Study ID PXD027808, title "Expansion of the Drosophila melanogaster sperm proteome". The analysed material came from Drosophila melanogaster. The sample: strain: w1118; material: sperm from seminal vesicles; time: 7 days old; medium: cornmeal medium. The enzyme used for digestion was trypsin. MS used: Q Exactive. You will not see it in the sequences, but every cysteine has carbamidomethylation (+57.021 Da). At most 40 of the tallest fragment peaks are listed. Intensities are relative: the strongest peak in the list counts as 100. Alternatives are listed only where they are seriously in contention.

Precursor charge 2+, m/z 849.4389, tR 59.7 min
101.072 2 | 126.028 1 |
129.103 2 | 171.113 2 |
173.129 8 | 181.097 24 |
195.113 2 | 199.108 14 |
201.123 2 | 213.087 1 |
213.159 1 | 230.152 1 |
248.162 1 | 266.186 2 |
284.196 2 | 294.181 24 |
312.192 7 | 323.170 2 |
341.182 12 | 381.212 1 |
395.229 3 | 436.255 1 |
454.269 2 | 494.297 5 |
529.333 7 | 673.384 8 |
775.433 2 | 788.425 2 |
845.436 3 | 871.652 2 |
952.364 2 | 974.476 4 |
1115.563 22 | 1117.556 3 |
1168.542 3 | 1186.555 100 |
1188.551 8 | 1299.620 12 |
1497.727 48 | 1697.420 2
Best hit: TVPTIPDEGN(deam)GSPLATK, probability 0.99
Chemical formula: C73H120N18O28 | Calculated mass: 1696.8519 Da | Error: +6.7 ppm | Matched intensity: 80% | Bonds covered: 9 of 16 | From protein: LP03867p (Dmel\CG3517, Q9VDW9) | Protein's organism: Drosophila melanogaster | Observed mass: 1696.863 Da | Order taken from the database: T1-V2, P3-T4, P6-D7, G11-S12, P13-A15, T16-K17
Labelled peaks:
129.10,y1-H2O+
171.11,internal PT-CO
173.13,a2+
181.10,internal PT-H2O
199.11,internal PT
201.12,b2+
213.09,internal PD
230.15,y2-H2O+
248.16,y2+
294.18,internal PTI-H2O
312.19,internal PTI
381.21,b4-H2O+
494.30,b5-H2O+
529.33,y5+
673.38,y7+
788.43,y8+
845.44,y9+
974.48,y10+
1168.54,y12-H2O+
1186.56,y12+
1299.62,y13+
1497.73,y15+